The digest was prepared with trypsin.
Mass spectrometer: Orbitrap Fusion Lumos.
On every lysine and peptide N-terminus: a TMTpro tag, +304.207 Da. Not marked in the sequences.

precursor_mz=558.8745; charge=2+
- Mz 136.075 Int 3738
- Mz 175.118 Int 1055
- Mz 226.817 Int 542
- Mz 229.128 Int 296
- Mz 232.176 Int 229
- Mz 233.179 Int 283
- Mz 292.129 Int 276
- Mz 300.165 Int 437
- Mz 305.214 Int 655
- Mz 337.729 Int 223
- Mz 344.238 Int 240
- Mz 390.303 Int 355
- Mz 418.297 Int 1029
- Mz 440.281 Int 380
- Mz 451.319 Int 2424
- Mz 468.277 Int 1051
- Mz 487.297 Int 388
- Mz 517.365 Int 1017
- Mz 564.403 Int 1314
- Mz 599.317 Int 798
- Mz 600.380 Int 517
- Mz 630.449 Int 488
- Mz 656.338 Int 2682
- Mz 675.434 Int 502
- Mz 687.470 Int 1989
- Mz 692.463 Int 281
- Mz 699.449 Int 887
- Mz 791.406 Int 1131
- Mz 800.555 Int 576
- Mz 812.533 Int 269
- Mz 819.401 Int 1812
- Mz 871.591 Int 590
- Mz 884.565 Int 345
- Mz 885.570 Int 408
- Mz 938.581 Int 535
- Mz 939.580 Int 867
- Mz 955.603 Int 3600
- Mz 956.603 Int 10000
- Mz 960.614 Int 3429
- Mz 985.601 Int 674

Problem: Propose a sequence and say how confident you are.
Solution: LVIGIAAR (99%)

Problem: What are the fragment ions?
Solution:
y1	175.118
y5	487.297
y6	600.380
y7	699.449
b1	418.297
b2	517.365
b3	630.449
b4	687.470
b5	800.555
b6	871.591
y2-NH3	229.128
y3-NH3	300.165
a1	390.303
tag ion	305.214

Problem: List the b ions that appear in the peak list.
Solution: b1, b2, b3, b4, b5 and b6.

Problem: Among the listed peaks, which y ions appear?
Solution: y1, y5, y6 and y7.